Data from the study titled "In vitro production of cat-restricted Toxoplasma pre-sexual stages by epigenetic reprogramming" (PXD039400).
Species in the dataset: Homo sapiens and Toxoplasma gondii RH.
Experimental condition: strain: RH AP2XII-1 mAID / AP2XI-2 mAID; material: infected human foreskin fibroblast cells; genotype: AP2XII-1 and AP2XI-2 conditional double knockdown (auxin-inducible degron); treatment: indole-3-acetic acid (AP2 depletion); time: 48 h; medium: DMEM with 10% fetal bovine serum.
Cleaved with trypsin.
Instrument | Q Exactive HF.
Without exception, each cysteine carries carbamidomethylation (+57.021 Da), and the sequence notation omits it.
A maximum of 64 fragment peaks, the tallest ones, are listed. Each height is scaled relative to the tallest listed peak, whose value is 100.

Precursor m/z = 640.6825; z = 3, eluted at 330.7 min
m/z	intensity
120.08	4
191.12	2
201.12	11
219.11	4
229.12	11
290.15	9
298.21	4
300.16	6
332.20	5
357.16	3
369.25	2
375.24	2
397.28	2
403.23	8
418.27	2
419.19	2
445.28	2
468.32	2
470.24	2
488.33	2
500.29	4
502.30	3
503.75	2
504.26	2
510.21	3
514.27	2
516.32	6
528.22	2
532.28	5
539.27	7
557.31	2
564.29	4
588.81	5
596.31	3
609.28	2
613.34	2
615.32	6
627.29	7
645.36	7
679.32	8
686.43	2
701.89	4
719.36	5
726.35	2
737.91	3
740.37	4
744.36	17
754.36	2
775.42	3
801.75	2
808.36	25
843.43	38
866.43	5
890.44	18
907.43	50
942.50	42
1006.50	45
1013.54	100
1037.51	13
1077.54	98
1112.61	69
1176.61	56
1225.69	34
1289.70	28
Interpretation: VEAFALLVAVVEDM[Oxidation]NKR
Reliability: 0.99
Calculated monoisotopic mass: 1919.0186 Da
Precursor error: +3.7 ppm
Bonds covered: 11 of 16
From protein: HEAT repeat-containing protein (BN1205_026320, B6KJ39)
Residues: 188-204
Ion assignments:
564.29: y(4)
679.32: y(5)
808.36: y(6)
907.43: y(7)
1006.50: y(8)
503.75: y(8)²⁺
1077.54: y(9)
539.27: y(9)²⁺
1176.61: y(10)
588.81: y(10)²⁺
1289.70: y(11)
645.36: y(11)²⁺
701.89: y(12)²⁺
229.12: b(2)
300.16: b(3)
500.29: y(4)-CH4SO
744.36: y(6)-CH4SO
843.43: y(7)-CH4SO
942.50: y(8)-CH4SO
1013.54: y(9)-CH4SO
1112.61: y(10)-CH4SO
1225.69: y(11)-CH4SO
613.34: b(6)-H2O
201.12: a(2)
191.12: internal AF-CO
219.11: internal AF
290.15: internal AFA
298.21: internal ALL
332.20: internal FAL
369.25: internal VAVV
397.28: internal ALLV
403.23: internal AFAL
419.19: internal EAFA
445.28: internal FALL
120.08: imm F